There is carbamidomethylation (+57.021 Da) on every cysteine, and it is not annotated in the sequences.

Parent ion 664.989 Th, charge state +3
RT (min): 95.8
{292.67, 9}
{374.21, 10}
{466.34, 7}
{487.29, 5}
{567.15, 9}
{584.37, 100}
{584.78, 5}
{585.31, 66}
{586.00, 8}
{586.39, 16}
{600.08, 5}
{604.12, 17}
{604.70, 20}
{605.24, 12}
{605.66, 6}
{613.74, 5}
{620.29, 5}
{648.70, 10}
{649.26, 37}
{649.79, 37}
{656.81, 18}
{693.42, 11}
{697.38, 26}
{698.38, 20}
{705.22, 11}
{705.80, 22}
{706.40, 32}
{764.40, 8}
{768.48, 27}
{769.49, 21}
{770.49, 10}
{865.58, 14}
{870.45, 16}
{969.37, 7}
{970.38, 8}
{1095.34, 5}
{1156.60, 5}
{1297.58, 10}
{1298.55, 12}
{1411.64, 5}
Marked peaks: y3 (374.21), y4 (487.29), y5 (584.37), y5(2+) (292.67), y6 (697.38), y7 (768.48), b12(2+) (613.74), b13(2+) (649.26), b14(2+) (705.80), b12-H2O(2+) (604.12), a5 or y5-NH3 (567.15)
Candidates, best first:
#1 TFCDAGCGVGSLAIPLAQR, 0.90
PTMs: only the fixed ones
Elemental formula: C84H137N25O27S2
Theoretical neutral mass: 1991.9557 Da
Matched intensity: 39%
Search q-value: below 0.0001
Protein match: Magnesium-protoporphyrin IX methyltransferase C-terminal domain-containing protein (AB1Y20_005546, A0AB34J4K5)
Residues: 111-129
Species: Prymnesium parvum
Neutral mass: 1991.945 Da

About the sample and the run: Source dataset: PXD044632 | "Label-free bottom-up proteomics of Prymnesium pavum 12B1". Species sampled: Prymnesium parvum. Experimental condition: strain: 12B1; material: lyophilized cell pellet; extract: tryptic peptides (urea/SDS lysate). Proteins were cut into peptides with trypsin. Mass spectrometer Orbitrap Fusion, fragmentation CID. Expect fragment mass errors of up to 0.5 m/z.